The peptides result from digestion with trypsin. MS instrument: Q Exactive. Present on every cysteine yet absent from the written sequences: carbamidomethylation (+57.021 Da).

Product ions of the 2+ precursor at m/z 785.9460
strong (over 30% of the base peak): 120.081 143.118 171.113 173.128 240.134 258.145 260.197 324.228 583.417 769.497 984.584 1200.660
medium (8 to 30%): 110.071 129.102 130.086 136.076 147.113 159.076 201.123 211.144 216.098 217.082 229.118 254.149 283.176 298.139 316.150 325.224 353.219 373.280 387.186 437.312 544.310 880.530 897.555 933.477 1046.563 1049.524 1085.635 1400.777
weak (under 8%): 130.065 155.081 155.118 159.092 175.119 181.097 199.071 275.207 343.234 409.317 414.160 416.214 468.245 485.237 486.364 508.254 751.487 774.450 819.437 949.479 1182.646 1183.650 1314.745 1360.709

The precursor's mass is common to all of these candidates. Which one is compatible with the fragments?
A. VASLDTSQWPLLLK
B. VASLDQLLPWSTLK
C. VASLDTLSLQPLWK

Choice A, VASLDTSQWPLLLK. Matched b and y ions stand at 13 for A, 7 for B and 7 for C.

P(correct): 0.99
Ions assigned:
m/z 129.102: y1-18
m/z 130.086: y1-17
m/z 143.118: a2
m/z 147.113: y1
m/z 159.076: internal AS
m/z 159.092: imm. W
m/z 171.113: b2
m/z 173.128: internal SL-28
m/z 199.071: internal DT-18
m/z 201.123: internal SL
m/z 211.144: internal PL
m/z 216.098: internal SQ
m/z 217.082: internal DT
m/z 229.118: internal LD
m/z 240.134: b3-18
m/z 258.145: b3
m/z 260.197: y2
m/z 298.139: internal SLD-18
m/z 316.150: internal SLD
m/z 324.228: internal PLL
m/z 353.219: b4-18
m/z 373.280: y3
m/z 387.186: internal ASLD
m/z 437.312: internal PLLL
m/z 468.245: b5-18
m/z 486.364: y4
m/z 583.417: y5
m/z 769.497: y6
m/z 880.530: y7-17
m/z 897.555: y7
m/z 984.584: y8
m/z 1085.635: y9
m/z 1182.646: y10-18
m/z 1183.650: y10-18 13C
m/z 1200.660: y10
m/z 1400.777: y12